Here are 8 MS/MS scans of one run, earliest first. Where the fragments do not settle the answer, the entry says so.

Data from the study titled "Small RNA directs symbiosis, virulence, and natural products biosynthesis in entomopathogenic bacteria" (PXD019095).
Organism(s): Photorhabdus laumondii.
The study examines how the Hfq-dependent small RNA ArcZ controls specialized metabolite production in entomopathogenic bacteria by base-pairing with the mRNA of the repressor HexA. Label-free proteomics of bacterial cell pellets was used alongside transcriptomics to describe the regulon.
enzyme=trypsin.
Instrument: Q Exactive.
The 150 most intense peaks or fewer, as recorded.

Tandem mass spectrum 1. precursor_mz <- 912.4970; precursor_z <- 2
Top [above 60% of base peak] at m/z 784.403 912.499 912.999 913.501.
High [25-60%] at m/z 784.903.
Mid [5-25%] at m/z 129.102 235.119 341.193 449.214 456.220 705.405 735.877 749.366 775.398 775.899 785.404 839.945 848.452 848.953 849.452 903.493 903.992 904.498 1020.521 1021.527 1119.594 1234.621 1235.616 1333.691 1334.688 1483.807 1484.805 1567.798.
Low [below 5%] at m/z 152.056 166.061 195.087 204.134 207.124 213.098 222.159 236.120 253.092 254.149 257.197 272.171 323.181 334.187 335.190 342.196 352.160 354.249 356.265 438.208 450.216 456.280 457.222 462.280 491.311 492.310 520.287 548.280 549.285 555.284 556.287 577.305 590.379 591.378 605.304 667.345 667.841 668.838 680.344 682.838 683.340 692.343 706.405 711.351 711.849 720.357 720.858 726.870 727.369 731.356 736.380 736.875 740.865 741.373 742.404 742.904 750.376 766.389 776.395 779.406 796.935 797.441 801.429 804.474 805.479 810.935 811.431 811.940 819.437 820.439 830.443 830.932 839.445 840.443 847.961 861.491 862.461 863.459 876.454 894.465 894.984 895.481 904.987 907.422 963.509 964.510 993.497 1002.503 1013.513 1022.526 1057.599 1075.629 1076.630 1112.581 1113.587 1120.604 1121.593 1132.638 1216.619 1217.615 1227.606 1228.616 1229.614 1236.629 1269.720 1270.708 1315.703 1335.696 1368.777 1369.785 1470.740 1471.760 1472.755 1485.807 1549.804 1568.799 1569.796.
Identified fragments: no ion series assigned
Suggested sequence: not identified
Observed mass: 1822.979 Da
Part of the spectrum fits: KKPHVNVGTIGHVDHGK (2+), giving y2 = 204.13, b2 = 257.20, y3 = 341.19, b3 = 354.25, y4 = 456.22, b4 = 491.31, y5 = 555.28, b5 = 590.38, y6 = 692.34, y7 = 749.37, y8 = 862.46, y9 = 963.51, y10 = 1020.52, y11 = 1119.59

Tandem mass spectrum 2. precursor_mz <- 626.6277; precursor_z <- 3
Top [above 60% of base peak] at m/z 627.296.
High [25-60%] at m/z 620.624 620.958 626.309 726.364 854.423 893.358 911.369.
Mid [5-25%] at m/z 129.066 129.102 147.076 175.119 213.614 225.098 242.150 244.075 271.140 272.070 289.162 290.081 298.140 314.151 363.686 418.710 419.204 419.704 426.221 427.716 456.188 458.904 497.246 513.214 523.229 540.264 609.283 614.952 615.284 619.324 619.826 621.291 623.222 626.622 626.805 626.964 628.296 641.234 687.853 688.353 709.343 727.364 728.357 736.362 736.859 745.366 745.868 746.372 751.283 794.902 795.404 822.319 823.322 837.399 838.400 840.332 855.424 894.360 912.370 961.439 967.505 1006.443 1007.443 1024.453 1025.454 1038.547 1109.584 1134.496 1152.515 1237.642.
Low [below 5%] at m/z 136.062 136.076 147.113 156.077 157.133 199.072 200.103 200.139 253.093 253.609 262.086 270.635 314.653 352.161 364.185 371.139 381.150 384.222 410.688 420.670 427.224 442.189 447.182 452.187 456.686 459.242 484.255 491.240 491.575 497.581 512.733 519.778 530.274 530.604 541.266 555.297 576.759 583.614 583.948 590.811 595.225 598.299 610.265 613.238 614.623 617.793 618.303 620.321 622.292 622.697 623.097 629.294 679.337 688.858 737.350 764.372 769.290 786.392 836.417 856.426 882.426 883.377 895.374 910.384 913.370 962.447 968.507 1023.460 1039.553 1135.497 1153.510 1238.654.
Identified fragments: no ion series assigned
Suggested sequence: not identified
Observed mass: 1876.861 Da

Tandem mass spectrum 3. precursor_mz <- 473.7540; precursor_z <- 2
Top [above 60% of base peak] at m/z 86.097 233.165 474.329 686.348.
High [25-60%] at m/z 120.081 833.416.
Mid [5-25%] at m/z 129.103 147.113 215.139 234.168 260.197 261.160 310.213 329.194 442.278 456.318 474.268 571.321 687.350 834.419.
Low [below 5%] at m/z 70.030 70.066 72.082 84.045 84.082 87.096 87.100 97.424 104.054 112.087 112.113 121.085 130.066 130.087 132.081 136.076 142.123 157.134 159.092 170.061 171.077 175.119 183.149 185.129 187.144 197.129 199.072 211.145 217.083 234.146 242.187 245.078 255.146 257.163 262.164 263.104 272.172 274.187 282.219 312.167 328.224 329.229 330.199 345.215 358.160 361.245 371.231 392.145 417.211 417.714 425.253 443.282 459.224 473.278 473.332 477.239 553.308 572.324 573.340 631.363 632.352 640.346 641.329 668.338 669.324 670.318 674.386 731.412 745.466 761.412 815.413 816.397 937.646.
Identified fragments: no ion series assigned
Suggested sequence: none found
Observed mass: 945.493 Da

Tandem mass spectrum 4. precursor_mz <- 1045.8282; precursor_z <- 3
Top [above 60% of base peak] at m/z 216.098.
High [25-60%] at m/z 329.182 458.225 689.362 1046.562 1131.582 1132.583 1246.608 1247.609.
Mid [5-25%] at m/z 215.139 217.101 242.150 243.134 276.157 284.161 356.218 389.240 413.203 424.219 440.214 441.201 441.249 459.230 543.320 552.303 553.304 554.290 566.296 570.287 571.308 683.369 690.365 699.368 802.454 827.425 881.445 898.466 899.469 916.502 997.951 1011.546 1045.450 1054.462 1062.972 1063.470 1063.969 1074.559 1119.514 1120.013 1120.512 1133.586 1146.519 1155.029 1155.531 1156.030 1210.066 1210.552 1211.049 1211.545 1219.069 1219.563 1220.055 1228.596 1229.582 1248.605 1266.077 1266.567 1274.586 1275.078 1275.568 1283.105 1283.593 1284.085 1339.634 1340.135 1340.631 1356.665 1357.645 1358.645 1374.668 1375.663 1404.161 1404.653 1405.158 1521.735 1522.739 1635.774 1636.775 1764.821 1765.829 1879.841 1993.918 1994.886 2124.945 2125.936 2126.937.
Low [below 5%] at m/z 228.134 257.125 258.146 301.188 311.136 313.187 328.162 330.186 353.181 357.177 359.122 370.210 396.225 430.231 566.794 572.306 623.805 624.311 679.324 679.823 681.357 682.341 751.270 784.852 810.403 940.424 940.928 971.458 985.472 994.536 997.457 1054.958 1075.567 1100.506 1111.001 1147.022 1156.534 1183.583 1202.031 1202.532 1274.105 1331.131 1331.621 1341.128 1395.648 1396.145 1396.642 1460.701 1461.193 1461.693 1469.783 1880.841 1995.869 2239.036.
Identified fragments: no ion series assigned
Suggested sequence: not identified
Observed mass: 3134.463 Da

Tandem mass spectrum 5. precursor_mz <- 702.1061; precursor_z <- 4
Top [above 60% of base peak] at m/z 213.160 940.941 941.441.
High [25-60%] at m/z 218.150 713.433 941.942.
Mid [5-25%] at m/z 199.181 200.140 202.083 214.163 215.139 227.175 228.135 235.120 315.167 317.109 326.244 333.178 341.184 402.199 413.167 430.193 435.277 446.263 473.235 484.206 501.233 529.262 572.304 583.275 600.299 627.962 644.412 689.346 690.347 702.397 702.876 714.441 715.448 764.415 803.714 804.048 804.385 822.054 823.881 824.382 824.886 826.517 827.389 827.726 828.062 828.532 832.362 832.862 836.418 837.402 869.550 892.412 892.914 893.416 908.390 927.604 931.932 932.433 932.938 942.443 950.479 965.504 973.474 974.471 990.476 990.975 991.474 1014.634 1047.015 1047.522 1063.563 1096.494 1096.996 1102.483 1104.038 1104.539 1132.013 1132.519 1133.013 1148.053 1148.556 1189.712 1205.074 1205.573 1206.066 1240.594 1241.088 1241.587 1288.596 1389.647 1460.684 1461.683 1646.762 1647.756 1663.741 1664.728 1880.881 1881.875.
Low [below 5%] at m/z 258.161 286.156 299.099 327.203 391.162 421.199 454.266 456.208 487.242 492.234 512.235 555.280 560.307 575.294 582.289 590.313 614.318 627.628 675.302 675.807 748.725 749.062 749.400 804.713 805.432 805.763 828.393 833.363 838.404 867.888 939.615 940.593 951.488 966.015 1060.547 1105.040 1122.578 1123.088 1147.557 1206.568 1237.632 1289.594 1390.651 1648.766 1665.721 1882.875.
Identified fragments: no ion series assigned
Suggested sequence: unknown
Observed mass: 2804.395 Da

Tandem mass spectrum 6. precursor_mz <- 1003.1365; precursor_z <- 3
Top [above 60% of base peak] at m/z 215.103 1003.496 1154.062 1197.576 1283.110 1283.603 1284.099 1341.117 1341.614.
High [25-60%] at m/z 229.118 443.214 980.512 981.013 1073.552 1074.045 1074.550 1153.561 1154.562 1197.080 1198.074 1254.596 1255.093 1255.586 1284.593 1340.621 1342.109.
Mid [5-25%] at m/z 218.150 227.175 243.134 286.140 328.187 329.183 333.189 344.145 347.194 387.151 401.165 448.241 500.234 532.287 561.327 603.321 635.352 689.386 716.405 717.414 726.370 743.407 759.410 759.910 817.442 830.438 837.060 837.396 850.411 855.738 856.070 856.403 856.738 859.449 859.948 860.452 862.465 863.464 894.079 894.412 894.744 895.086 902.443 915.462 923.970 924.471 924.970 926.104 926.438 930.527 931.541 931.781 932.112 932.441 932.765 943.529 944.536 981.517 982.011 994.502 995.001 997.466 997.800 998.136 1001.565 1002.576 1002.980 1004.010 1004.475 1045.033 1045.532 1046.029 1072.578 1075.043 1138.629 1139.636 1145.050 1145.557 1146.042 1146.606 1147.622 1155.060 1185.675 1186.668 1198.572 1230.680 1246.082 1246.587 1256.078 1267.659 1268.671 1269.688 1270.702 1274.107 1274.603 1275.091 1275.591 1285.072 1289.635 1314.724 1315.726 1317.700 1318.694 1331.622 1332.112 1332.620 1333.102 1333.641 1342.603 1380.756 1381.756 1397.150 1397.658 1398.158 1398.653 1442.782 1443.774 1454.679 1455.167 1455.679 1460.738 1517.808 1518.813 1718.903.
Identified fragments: no ion series assigned
Suggested sequence: no confident match
Observed mass: 3006.388 Da

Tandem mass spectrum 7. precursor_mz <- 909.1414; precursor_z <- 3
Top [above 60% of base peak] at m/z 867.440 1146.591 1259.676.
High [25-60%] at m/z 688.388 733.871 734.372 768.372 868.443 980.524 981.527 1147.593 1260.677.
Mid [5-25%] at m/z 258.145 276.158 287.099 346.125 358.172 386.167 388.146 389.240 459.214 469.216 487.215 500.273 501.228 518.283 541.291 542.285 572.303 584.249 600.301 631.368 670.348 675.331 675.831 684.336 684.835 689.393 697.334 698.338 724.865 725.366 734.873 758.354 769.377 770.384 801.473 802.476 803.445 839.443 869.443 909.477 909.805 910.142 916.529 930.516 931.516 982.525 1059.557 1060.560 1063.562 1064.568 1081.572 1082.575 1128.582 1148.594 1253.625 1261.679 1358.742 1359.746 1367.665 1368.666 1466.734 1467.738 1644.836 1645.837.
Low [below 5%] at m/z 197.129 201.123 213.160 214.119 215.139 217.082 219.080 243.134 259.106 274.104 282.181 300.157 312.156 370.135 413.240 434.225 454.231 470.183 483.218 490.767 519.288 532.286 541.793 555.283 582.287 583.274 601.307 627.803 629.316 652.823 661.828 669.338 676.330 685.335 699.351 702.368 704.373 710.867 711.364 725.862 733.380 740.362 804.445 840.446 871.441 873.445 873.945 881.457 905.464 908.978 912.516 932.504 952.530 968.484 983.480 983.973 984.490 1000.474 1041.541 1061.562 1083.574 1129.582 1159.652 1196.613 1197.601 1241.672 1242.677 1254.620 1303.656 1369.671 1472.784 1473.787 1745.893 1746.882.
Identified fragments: no ion series assigned
Suggested sequence: unassigned
Observed mass: 2724.402 Da

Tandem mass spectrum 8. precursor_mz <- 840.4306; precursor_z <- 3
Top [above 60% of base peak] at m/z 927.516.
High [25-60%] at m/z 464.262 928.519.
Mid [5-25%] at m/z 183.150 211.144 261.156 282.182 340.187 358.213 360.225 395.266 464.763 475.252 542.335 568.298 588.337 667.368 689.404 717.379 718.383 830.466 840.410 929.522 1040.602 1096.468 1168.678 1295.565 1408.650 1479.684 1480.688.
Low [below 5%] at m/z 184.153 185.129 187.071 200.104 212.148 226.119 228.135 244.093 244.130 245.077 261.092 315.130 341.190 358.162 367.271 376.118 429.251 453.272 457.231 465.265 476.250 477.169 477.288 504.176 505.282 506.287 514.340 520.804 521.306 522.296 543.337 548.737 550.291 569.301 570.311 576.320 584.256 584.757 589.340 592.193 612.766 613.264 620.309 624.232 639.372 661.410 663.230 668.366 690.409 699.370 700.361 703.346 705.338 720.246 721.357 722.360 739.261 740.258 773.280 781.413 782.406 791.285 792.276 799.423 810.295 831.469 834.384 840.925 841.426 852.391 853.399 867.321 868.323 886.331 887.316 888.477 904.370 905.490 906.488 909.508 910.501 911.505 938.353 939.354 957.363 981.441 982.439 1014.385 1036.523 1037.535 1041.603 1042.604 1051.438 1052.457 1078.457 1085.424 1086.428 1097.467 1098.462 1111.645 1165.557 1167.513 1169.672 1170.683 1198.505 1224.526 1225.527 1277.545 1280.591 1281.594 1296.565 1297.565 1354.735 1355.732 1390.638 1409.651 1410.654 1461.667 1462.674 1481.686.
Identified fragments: no ion series assigned
Suggested sequence: unknown
Observed mass: 2518.270 Da
Part of the spectrum fits: IAPIFFNTMEDAGALPIELDVNK (3+), giving b2 = 185.13, y2 = 261.16, b3 = 282.18, y3 = 360.23, b4 = 395.27, y4 = 475.25, b5 = 542.34, y5 = 588.34, b6 = 689.40, y6 = 717.38, y7 = 830.47, y8 = 927.52, y9 = 1040.60, y10 = 1111.65, y13 = 1354.74